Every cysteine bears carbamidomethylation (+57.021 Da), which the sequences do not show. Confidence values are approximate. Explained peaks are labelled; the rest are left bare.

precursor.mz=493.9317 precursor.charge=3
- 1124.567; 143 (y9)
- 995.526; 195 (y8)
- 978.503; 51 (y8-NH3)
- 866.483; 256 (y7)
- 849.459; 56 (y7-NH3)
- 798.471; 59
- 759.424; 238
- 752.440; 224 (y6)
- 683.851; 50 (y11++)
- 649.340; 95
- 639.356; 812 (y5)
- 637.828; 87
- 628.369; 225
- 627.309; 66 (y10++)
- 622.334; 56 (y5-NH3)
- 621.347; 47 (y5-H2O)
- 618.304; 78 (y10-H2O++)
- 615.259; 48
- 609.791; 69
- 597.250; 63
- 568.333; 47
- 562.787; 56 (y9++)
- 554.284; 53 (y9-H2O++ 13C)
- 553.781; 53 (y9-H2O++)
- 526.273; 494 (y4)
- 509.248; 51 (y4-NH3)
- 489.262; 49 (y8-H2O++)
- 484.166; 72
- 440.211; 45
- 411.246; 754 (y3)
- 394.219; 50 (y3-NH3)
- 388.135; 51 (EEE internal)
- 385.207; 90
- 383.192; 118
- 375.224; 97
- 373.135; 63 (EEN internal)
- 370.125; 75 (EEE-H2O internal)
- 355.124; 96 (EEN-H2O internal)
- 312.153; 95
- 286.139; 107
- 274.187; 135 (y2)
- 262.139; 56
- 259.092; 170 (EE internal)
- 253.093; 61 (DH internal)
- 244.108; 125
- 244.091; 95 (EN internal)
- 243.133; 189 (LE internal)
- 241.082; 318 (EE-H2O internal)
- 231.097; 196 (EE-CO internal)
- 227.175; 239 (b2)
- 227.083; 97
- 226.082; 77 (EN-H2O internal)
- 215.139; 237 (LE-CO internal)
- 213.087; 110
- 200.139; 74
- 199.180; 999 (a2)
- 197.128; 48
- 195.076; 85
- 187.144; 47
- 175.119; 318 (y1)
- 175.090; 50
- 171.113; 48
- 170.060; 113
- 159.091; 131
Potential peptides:
* ILEEENILDHVR [50%]
* ILEEENIIDHVR [50%]
Leucine and isoleucine cannot be told apart here.
Precursor neutral mass: 1478.773 Da

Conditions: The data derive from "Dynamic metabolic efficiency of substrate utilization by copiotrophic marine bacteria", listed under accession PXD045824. The study covers Alteromonas macleodii and Ruegeria pomeroyi DSS-3. Conditions of this sample: strain: DSS-3; material: cells; medium: glucose + acetate. enzyme=trypsin. Data were collected on Orbitrap Fusion.